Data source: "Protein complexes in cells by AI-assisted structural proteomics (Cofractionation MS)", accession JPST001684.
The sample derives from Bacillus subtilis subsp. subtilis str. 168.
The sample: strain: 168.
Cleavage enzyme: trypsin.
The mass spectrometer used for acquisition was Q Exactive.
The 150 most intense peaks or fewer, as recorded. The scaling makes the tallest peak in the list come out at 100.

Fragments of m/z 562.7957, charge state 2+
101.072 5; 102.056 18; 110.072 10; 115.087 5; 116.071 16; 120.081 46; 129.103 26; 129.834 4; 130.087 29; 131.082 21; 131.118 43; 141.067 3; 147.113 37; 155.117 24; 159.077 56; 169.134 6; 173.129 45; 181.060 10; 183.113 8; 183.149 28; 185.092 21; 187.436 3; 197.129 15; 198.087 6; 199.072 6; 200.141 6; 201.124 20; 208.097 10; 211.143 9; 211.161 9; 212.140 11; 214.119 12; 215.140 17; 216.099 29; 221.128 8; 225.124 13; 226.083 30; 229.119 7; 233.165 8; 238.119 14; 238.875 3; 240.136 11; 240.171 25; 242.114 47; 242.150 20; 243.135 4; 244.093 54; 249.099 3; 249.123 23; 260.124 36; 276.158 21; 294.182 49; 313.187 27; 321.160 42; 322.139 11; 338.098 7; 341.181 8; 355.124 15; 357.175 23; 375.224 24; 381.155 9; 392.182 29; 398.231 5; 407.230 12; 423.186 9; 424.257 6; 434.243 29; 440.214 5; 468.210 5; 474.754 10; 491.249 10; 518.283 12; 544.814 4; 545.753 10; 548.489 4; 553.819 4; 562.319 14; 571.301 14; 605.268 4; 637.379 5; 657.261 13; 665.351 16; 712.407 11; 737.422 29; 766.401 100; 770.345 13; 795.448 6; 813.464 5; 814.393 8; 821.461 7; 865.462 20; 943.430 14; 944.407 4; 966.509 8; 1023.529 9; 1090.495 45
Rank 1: TGTVTFE[Methyl]VEK
Est. probability: 0.90
PTMs: methylation on E7
Elemental formula: C50H81N11O18
Precursor mass error: +0.7 ppm
Intensity explained: 35%
Cleavages seen: 9 of 9
Protein's organism: Bacillus subtilis
Stretches of unproven order: none
What each peak is: 102.056 is imm E, 120.081 is imm F, 129.103 is y1-H2O, 130.087 is y1-NH3, 131.082 is a2, 141.067 is b2-H2O, 147.113 is y1, 159.077 is b2, 242.114 is b3-H2O, 260.124 is b3, 276.158 is y2, 341.181 is b4-H2O, 375.224 is y3, 392.182 is int(TFE[Methyl]), 474.754 is y8-H2O++, 491.249 is int(VTFE[Methyl]), 518.283 is y4, 665.351 is y5, 766.401 is y6, 865.462 is y7, 966.509 is y8, 1023.529 is y9